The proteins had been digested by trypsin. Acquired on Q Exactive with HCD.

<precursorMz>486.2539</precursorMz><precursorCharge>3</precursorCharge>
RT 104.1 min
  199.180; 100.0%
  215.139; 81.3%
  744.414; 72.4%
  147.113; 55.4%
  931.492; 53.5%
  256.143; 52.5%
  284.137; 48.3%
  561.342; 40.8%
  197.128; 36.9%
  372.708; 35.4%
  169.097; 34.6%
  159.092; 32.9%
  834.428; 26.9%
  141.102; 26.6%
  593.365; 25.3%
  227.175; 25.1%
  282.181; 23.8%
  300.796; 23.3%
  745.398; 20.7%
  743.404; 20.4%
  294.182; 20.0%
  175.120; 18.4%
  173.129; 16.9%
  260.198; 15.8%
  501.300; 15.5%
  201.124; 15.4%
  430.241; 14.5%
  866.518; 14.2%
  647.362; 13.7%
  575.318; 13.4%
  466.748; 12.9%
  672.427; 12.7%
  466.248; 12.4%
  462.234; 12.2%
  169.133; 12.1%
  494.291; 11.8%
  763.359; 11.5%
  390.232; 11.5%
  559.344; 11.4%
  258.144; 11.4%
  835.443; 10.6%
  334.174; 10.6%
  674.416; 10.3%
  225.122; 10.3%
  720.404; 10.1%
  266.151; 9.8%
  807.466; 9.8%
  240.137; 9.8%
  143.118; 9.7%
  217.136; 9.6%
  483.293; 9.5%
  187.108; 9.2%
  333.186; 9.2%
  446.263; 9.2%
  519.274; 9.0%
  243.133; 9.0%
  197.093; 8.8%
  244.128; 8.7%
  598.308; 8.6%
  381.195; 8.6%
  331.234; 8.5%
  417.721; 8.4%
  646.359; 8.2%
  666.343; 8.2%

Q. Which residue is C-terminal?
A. K, that is, lysine.

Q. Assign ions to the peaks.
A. 147.113 = y1+, 390.232 = y3+, 519.274 = y4+, 666.343 = y5+, 834.428 = y7+, 417.721 = y7++, 931.492 = y8+, 466.248 = y8++, 243.133 = b2+, 598.308 = b10++, 244.128 = y2-H2O+, 187.108 = y3-NH3++, 225.122 = b2-H2O+, 215.139 = a2+, 266.151 = internal-PPA, 159.092 = Imm-W, 466.748 = y8++ iso1

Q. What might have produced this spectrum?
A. {"ELPWPPAFEKDK": "99%"}
Probably mixed in: KTVTAM(+15.99)DVVYALK (3+), giving 260.198 = y2+, 331.234 = y3+, 494.291 = y4+, 501.300 = b5+, 593.365 = y5+, 763.359 = b7+